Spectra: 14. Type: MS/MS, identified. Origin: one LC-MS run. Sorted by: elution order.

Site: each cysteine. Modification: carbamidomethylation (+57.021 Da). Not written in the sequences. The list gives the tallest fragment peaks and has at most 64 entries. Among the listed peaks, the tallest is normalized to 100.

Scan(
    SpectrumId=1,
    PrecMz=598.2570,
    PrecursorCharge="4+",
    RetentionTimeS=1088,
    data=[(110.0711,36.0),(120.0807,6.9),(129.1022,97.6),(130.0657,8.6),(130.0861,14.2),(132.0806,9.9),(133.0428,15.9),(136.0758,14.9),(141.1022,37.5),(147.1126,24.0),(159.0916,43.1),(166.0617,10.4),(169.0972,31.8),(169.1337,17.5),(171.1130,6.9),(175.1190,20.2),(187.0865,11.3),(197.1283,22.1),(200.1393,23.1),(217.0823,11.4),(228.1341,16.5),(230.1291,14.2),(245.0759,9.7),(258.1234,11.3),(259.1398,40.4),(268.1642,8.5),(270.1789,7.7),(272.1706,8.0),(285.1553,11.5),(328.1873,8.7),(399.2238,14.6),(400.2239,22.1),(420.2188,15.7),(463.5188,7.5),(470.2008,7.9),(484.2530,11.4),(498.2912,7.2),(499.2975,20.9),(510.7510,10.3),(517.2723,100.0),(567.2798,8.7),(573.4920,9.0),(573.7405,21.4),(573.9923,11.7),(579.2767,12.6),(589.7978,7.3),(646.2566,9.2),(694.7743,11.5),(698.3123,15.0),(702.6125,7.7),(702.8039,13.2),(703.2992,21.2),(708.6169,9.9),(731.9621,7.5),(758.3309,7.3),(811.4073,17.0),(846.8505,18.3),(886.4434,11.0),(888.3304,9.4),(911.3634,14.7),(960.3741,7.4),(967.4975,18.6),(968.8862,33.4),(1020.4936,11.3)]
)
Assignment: VPAWDECQSCHGTGCKPGTSR
Confidence: 99%
Precursor error: -0.4 ppm | Share of listed intensity explained: 59%
Fragment annotation: 175.1190 y1, 420.2188 y4, 517.2723 y5, 259.1398 y5^2, 1020.4936 y10, 510.7510 y10^2, 579.2767 y11^2, 702.8039 y13^2, 846.8505 y15^2, 911.3634 y16^2, 968.8862 y17^2, 646.2566 y17^3, 731.9621 y19^3, 573.4920 y20^4, 197.1283 b2, 268.1642 b3, 698.3123 b6, 758.3309 y14-NH3^2, 960.3741 y17-NH3^2, 169.1337 a2, 141.1022 internal PA-CO, 169.0972 internal PA, 217.0823 internal DE-CO, 230.1291 internal AW-CO, 245.0759 internal DE, 258.1234 internal AW, 470.2008 internal PAWD, 110.0711 imm(H), 133.0428 imm(C(cam)), 159.0916 imm(W), 573.7405 y20^4 13C, 573.9923 y20^4 13C2, 703.2992 y13^2 13C

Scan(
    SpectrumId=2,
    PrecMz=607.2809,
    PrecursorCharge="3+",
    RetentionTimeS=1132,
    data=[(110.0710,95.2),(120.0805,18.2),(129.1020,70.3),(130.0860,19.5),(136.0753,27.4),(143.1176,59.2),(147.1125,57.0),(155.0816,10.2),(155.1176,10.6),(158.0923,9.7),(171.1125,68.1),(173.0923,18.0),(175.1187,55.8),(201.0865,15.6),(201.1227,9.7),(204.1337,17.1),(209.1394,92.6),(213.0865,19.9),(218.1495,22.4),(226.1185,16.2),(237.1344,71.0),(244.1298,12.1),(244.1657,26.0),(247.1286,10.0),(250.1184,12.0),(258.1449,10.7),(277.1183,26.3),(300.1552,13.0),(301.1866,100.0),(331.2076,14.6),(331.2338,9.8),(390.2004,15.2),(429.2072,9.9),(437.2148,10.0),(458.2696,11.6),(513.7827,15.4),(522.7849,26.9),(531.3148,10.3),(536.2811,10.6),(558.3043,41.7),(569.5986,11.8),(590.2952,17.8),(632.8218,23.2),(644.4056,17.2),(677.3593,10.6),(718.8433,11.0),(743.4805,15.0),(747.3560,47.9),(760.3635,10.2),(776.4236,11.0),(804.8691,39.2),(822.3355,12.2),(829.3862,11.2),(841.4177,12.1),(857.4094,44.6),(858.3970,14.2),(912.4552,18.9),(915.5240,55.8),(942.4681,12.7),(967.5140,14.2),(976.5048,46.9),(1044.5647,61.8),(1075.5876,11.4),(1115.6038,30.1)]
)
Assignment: GGPDGGDGGRGGSVYAVADR
Confidence: 90%
Precursor error: -2.0 ppm | Share of listed intensity explained: 12%
Fragment annotation: 175.1187 y1, 632.8218 y13^2, 718.8433 y15^2, 747.3560 y16^2, 804.8691 y17^2, 158.0923 y1-NH3, 136.0753 imm(Y)
Apparently also in the isolation window: VAEGDVIRVEK, 2+, precursor 607.84. Ions: 147.1125 y1, 171.1125 b2, 300.1552 b3, 644.4056 y5, 743.4805 y6, 915.5240 y8, 1044.5647 y9, 1115.6038 y10

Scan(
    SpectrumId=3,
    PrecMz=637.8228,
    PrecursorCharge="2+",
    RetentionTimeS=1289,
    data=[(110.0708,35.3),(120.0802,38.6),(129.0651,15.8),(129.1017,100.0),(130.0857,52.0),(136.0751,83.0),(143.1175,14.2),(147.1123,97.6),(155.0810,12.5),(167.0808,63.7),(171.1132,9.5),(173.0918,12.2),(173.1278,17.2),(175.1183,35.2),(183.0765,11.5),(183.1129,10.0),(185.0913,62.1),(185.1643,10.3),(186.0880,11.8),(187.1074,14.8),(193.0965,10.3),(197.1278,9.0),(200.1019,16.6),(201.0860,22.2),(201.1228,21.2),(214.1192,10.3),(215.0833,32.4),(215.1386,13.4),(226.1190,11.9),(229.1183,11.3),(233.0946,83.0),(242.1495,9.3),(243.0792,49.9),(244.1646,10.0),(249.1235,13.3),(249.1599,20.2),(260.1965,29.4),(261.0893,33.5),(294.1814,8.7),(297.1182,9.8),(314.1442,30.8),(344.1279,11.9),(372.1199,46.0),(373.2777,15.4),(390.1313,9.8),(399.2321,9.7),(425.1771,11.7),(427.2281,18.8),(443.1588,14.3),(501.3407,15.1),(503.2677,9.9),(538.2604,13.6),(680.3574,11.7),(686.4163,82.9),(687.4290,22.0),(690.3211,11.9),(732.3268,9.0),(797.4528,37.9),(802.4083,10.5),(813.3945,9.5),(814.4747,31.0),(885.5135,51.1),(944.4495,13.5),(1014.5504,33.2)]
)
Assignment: EMEAQGQQLIK
Confidence: 99%
Precursor error: -2.0 ppm | Share of listed intensity explained: 56%
Fragment annotation: 147.1123 y1, 260.1965 y2, 373.2777 y3, 501.3407 y4, 686.4163 y6, 814.4747 y7, 885.5135 y8, 1014.5504 y9, 261.0893 b2, 390.1313 b3, 129.1017 y1-H2O, 130.0857 y1-NH3, 797.4528 y7-NH3, 399.2321 y7-NH3^2, 243.0792 b2-H2O, 372.1199 b3-H2O, 443.1588 b4-H2O, 233.0946 a2, 173.0918 internal EA-CO, 183.0765 internal EA-H2O, 186.0880 internal QG, 200.1019 internal AQ, 201.0860 internal EA, 242.1495 internal QL, 314.1442 internal QGQ, 427.2281 internal GQQL

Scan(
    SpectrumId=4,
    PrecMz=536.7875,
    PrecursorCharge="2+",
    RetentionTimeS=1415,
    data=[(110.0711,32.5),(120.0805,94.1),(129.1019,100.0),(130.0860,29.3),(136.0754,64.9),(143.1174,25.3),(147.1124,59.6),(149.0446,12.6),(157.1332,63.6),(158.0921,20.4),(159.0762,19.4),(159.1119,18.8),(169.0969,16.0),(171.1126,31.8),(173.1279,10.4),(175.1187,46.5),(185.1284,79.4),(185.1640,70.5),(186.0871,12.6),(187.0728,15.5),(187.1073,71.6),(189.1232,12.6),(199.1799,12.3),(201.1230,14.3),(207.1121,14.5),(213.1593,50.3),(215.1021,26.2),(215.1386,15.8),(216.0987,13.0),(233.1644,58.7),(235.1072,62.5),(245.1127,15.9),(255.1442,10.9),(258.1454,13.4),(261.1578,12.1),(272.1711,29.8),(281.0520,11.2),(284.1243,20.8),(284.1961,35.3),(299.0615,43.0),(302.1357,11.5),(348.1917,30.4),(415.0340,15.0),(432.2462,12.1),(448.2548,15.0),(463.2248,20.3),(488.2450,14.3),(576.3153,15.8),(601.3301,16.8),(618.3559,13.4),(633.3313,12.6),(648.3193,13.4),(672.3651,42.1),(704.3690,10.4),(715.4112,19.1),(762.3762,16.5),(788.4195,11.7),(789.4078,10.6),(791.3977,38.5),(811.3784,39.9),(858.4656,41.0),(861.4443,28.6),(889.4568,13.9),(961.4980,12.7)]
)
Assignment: DVSVALSEPR
Confidence: 99%
Precursor error: +4.1 ppm | Share of listed intensity explained: 17%
Fragment annotation: 175.1187 y1, 272.1711 y2, 488.2450 y4, 601.3301 y5, 858.4656 y8, 215.1021 b2, 302.1357 b3, 158.0921 y1-NH3, 255.1442 y2-NH3, 284.1243 b3-H2O, 187.1073 a2

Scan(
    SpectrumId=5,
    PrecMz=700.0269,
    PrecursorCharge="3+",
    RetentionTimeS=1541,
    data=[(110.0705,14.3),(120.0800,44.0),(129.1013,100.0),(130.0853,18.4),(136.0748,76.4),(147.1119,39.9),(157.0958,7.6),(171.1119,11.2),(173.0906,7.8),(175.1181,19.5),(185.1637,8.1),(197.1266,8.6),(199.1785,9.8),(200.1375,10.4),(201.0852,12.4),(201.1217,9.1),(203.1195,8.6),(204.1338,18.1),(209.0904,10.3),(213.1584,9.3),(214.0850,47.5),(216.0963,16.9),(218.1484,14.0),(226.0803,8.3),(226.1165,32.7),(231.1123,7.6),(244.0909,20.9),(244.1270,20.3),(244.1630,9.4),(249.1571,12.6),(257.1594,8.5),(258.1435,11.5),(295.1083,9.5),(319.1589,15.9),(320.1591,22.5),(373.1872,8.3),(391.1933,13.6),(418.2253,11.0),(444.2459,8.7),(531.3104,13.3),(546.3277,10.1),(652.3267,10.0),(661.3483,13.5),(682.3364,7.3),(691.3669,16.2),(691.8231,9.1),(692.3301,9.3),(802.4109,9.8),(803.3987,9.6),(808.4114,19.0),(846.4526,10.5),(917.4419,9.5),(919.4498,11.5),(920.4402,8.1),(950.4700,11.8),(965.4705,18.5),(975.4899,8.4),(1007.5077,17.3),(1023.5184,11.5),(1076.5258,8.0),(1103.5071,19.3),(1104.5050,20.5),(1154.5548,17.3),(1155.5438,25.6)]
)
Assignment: IGEGKHTVEATEDSIIVDGK
Confidence: 90%
Precursor error: -0.1 ppm | Share of listed intensity explained: 24%
Fragment annotation: 147.1119 y1, 204.1338 y2, 319.1589 y3, 418.2253 y4, 531.3104 y5, 846.4526 y8, 975.4899 y9, 171.1119 b2, 129.1013 y1-H2O, 130.0853 y1-NH3, 110.0705 imm(H)

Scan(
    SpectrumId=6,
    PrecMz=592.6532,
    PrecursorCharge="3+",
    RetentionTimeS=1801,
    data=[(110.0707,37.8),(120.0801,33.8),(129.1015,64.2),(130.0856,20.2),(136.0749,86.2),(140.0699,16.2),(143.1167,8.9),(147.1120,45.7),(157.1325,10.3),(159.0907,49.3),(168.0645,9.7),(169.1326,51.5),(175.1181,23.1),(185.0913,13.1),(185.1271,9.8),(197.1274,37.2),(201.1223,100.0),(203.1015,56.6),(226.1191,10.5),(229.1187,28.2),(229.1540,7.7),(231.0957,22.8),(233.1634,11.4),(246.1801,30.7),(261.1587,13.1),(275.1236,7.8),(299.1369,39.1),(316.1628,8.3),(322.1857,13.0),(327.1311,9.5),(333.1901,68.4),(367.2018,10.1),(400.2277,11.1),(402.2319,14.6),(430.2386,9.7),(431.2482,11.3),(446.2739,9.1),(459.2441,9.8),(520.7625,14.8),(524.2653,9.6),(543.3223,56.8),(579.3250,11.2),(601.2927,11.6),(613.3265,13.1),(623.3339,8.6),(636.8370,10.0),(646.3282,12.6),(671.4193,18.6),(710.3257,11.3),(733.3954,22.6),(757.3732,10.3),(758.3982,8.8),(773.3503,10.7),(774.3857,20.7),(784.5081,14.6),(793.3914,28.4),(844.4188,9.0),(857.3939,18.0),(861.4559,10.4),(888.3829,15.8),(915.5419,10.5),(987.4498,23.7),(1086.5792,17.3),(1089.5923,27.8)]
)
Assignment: DILAHHPGAQIVYDVK
Confidence: 90%
Precursor error: +0.6 ppm | Share of listed intensity explained: 36%
Fragment annotation: 147.1120 y1, 246.1801 y2, 524.2653 y4, 623.3339 y5, 1089.5923 y10, 229.1187 b2, 520.7625 b10^2, 129.1015 y1-H2O, 130.0856 y1-NH3, 229.1540 y2-NH3, 757.3732 b14-NH3^2, 201.1223 a2, 226.1191 internal PGA, 322.1857 internal LAH, 459.2441 internal LAHH, 110.0707 imm(H), 136.0749 imm(Y)

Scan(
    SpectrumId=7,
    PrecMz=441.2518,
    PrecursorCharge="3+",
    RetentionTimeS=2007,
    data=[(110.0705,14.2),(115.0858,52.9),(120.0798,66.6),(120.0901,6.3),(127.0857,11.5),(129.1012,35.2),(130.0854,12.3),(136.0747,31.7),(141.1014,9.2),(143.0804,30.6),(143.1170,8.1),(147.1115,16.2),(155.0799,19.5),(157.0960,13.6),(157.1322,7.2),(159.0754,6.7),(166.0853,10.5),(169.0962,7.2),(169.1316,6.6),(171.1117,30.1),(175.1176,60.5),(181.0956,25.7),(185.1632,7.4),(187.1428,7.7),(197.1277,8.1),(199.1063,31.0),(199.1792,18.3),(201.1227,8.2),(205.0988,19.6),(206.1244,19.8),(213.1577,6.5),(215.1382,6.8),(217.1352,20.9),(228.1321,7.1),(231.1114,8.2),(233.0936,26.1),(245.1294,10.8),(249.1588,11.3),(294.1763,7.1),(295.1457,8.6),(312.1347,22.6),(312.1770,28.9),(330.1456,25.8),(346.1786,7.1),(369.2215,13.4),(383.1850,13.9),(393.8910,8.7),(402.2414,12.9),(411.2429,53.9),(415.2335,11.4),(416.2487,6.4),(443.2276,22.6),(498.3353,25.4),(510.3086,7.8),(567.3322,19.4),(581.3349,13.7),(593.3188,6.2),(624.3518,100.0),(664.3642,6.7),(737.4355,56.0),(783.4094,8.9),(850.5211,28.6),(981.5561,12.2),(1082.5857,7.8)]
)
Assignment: AAPTMLLGGVVHR
Confidence: 99%
Precursor error: -0.0 ppm | Share of listed intensity explained: 69%
Fragment annotation: 175.1176 y1, 312.1770 y2, 411.2429 y3, 206.1244 y3^2, 510.3086 y4, 567.3322 y5, 624.3518 y6, 737.4355 y7, 369.2215 y7^2, 850.5211 y8, 981.5561 y9, 393.8910 y11^3, 143.0804 b2, 295.1457 y2-NH3, 115.0858 a2, 129.1012 internal GV-CO, 141.1014 internal AP-CO, 143.1170 internal LG-CO, 157.0960 internal GV, 169.0962 internal AP, 171.1117 internal LG, 181.0956 internal PT-H2O, 199.1063 internal PT, 205.0988 internal TM-CO, 217.1352 internal ML-CO, 228.1321 internal LGG, 233.0936 internal TM, 245.1294 internal ML, 312.1347 internal PTM-H2O, 330.1456 internal PTM, 346.1786 internal TML, 415.2335 internal MLLG, 443.2276 internal PTML, 110.0705 imm(H)

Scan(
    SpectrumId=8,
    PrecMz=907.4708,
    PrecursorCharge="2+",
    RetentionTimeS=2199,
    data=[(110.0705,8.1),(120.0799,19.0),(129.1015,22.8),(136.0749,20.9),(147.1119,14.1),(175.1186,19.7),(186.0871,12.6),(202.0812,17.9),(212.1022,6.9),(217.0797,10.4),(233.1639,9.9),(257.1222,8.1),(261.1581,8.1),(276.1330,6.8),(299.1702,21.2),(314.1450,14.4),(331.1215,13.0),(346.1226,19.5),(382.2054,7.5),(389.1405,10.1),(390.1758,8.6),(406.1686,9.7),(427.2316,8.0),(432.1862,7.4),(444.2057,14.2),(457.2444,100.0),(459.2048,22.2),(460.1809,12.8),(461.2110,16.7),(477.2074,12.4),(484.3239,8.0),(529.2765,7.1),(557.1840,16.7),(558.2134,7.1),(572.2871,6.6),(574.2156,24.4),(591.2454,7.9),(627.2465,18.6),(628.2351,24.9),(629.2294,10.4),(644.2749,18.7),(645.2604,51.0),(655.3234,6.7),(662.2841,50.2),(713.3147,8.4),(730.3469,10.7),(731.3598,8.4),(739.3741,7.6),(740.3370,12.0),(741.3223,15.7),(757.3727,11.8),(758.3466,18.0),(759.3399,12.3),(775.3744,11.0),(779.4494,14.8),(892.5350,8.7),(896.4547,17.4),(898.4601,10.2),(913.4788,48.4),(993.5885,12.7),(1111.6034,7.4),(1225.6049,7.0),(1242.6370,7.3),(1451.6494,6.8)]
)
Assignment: SEELLTLDPEEINRR
Confidence: 90%
Precursor error: +2.9 ppm | Share of listed intensity explained: 28%
Fragment annotation: 175.1186 y1, 913.4788 y7, 457.2444 y7^2, 1242.6370 y10, 217.0797 b2, 346.1226 b3, 459.2048 b4, 572.2871 b5, 896.4547 y7-NH3, 1225.6049 y10-NH3, 655.3234 b6-H2O, 898.4601 precursor-H2O^2, 739.3741 internal PEEINR

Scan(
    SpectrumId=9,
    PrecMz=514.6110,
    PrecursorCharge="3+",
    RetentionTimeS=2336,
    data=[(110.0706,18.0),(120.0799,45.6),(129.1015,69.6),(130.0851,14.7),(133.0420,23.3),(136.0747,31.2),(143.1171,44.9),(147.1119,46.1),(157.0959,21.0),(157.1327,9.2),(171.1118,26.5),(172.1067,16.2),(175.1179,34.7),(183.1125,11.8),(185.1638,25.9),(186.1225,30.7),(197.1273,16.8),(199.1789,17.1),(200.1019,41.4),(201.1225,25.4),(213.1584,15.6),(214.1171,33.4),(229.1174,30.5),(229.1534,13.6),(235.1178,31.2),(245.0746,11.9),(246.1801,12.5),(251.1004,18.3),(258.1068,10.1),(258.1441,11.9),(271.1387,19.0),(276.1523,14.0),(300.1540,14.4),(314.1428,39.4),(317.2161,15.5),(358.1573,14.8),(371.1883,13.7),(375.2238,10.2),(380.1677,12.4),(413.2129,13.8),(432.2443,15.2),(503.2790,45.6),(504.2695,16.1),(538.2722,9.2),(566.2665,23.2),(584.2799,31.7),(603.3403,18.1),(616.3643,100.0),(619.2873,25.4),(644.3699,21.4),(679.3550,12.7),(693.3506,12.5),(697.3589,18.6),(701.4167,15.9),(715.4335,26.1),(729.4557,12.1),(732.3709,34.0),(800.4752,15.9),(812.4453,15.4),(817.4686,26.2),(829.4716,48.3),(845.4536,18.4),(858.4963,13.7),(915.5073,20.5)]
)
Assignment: HPYSVILLDEVEK
Confidence: 99%
Precursor error: -1.6 ppm | Share of listed intensity explained: 30%
Fragment annotation: 147.1119 y1, 276.1523 y2, 375.2238 y3, 504.2695 y4, 619.2873 y5, 732.3709 y6, 845.4536 y7, 235.1178 b2, 584.2799 b5, 697.3589 b6, 129.1015 y1-H2O, 130.0851 y1-NH3, 258.1441 y2-H2O, 380.1677 b3-H2O, 566.2665 b5-H2O, 679.3550 b6-H2O, 358.1573 internal LDE, 110.0706 imm(H), 136.0747 imm(Y)

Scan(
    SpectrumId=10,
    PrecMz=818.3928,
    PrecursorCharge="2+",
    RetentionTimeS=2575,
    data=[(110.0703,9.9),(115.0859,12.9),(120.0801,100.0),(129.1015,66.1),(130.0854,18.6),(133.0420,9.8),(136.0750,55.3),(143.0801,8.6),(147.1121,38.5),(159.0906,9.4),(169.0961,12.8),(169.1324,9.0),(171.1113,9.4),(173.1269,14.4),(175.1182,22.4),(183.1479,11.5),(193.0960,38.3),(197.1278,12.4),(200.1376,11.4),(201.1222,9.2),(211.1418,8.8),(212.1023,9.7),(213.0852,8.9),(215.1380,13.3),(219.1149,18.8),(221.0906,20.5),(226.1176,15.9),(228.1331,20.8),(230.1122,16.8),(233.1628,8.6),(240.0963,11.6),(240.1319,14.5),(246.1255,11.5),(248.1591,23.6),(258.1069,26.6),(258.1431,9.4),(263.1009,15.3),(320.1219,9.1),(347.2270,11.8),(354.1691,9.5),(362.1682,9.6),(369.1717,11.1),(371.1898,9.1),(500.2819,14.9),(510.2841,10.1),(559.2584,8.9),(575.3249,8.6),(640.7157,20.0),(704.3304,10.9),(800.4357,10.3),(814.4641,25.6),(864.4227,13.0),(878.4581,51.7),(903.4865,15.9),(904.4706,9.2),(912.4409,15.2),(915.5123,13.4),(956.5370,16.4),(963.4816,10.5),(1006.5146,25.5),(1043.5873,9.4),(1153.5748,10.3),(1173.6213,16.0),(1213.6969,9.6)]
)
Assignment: GYFDFGAPAAEYTVK
Confidence: 99%
Precursor error: +5.7 ppm | Share of listed intensity explained: 44%
Fragment annotation: 147.1121 y1, 347.2270 y3, 510.2841 y4, 878.4581 y8, 1006.5146 y10, 1153.5748 y11, 221.0906 b2, 129.1015 y1-H2O, 130.0854 y1-NH3, 193.0960 a2, 226.1176 internal GAP, 240.1319 internal APA, 320.1219 internal DFG, 369.1717 internal PAAE, 120.0801 imm(F), 136.0750 imm(Y)

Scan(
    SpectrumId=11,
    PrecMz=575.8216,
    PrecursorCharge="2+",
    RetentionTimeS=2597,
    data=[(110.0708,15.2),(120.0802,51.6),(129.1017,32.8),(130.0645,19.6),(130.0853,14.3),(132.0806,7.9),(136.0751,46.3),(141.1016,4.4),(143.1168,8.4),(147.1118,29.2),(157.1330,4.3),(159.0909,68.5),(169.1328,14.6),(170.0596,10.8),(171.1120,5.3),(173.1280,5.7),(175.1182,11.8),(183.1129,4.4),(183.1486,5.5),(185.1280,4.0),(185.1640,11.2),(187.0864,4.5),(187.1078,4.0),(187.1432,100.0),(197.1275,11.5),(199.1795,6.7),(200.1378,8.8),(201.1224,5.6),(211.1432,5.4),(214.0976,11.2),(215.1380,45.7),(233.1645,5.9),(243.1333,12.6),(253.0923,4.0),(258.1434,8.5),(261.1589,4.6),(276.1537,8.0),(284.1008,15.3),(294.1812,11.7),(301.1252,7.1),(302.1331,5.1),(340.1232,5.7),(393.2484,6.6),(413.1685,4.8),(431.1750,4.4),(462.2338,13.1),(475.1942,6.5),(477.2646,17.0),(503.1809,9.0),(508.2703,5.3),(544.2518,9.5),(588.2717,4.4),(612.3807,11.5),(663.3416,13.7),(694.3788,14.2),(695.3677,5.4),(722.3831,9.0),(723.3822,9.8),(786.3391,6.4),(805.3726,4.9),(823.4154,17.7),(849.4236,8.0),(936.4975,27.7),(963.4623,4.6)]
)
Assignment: TLLESVDVFK
Confidence: 99%
Precursor error: +0.4 ppm | Share of listed intensity explained: 43%
Fragment annotation: 147.1118 y1, 294.1812 y2, 393.2484 y3, 508.2703 y4, 694.3788 y6, 823.4154 y7, 936.4975 y8, 215.1380 b2, 129.1017 y1-H2O, 130.0853 y1-NH3, 197.1275 b2-H2O, 187.1432 a2, 302.1331 internal SVD, 431.1750 internal ESVD, 120.0802 imm(F)
Apparently also in the isolation window: WNWWGSSVK, 2+, precursor 575.28. Ions: 477.2646 y5, 663.3416 y6, 849.4236 y7, 963.4623 y8

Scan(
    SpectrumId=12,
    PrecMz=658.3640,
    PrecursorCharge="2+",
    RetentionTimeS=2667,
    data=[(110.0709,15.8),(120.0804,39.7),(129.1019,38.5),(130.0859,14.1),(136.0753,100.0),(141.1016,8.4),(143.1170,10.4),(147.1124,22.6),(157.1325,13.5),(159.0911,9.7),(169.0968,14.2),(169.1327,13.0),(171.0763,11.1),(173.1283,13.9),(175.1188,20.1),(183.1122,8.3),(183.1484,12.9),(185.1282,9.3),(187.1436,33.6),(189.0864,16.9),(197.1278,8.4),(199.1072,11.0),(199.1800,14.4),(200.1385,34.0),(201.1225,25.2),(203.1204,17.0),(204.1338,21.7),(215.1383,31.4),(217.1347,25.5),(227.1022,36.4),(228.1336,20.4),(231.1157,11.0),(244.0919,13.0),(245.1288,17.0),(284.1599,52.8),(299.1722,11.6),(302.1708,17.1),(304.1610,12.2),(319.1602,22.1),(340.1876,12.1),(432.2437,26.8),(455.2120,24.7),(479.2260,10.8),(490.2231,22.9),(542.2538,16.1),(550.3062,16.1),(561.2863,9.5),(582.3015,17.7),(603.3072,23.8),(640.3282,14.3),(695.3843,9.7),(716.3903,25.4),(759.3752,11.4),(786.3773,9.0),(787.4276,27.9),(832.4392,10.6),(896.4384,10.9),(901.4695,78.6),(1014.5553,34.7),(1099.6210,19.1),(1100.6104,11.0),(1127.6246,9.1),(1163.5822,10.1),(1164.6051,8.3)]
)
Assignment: STLINALIGEER
Confidence: 99%
Precursor error: -0.7 ppm | Share of listed intensity explained: 27%
Fragment annotation: 175.1188 y1, 304.1610 y2, 490.2231 y4, 603.3072 y5, 716.3903 y6, 787.4276 y7, 901.4695 y8, 1014.5553 y9, 189.0864 b2, 302.1708 b3, 171.0763 b2-H2O, 284.1599 b3-H2O, 299.1722 internal INA
Apparently also in the isolation window: NLDQAPFYAIMVTPAVHHTM[Oxidation]GGIK, 4+, precursor 657.58. Ions: 147.1124 y1, 228.1336 b2, 542.2538 b5, 759.3752 y7, 786.3773 b7, 896.4384 y8

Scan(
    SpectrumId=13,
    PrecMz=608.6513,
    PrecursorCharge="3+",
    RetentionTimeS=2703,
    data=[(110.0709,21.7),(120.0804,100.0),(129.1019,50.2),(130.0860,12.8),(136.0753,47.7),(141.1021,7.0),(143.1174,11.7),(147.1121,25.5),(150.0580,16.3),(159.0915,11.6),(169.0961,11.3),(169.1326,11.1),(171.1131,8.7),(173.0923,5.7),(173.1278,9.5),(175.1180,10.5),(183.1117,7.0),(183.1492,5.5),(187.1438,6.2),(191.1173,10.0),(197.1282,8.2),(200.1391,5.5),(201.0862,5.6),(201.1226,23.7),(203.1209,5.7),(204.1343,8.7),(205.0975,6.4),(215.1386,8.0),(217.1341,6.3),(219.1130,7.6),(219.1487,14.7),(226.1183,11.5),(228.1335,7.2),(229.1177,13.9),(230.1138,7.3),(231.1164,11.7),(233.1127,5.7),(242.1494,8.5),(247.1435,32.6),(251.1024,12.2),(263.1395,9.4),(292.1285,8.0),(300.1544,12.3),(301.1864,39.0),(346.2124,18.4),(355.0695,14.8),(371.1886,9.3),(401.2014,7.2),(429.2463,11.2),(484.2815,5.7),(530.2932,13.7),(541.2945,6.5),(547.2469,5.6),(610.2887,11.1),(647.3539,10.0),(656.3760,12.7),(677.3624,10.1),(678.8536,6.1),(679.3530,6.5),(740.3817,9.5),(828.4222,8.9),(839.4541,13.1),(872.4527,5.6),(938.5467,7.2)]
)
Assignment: AFEAAGIEPVVSEITYK
Confidence: 90%
Precursor error: -1.8 ppm | Share of listed intensity explained: 35%
Fragment annotation: 147.1121 y1, 740.3817 y6, 839.4541 y7, 219.1130 b2, 547.2469 b6, 129.1019 y1-H2O, 130.0860 y1-NH3, 191.1173 a2, 242.1494 internal AGI, 300.1544 internal GIE, 120.0804 imm(F), 136.0753 imm(Y)
Apparently also in the isolation window: KIQNYLSQPFHVAEVFTGAPGK, 4+, precursor 608.57. Ions: 204.1343 y2, 301.1864 y3, 429.2463 y5, 530.2932 y6, 647.3539 b5, 677.3624 y7

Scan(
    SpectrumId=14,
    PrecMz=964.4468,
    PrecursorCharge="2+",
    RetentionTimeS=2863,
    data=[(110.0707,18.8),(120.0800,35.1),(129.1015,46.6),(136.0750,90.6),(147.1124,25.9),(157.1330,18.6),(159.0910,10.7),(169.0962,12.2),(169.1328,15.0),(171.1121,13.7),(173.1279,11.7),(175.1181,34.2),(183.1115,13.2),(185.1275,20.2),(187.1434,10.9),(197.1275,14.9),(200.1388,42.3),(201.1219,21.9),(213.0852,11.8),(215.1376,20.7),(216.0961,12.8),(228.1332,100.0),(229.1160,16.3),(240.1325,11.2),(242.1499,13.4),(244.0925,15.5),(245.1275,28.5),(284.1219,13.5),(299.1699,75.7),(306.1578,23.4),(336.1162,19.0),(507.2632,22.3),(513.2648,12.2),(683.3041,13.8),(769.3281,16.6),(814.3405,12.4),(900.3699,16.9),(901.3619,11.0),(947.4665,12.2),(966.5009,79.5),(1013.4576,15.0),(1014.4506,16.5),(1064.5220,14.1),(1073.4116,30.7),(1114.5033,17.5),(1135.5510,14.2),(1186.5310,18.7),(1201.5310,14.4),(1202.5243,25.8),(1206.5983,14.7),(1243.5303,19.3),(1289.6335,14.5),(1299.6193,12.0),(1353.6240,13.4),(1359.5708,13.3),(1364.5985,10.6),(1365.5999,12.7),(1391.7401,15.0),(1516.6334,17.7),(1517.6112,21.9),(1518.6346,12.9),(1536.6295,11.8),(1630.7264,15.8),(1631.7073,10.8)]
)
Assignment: NLALGTDGIGSDMFEEMK
Confidence: 99%
Precursor error: +4.5 ppm | Share of listed intensity explained: 31%
Fragment annotation: 147.1124 y1, 683.3041 y5, 814.3405 y6, 1073.4116 y9, 1243.5303 y11, 1516.6334 y14, 228.1332 b2, 299.1699 b3, 129.1015 y1-H2O, 200.1388 a2, 242.1499 internal ALG, 120.0800 imm(F)

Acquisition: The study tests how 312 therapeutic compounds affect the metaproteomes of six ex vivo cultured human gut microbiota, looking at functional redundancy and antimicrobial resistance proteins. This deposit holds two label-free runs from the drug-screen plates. Conditions of this sample: organism: human gut metagenome; material: feces (ex vivo cultured gut microbiota). enzyme=trypsin. Instrument: Orbitrap Exploris 480 (fragmentation by HCD).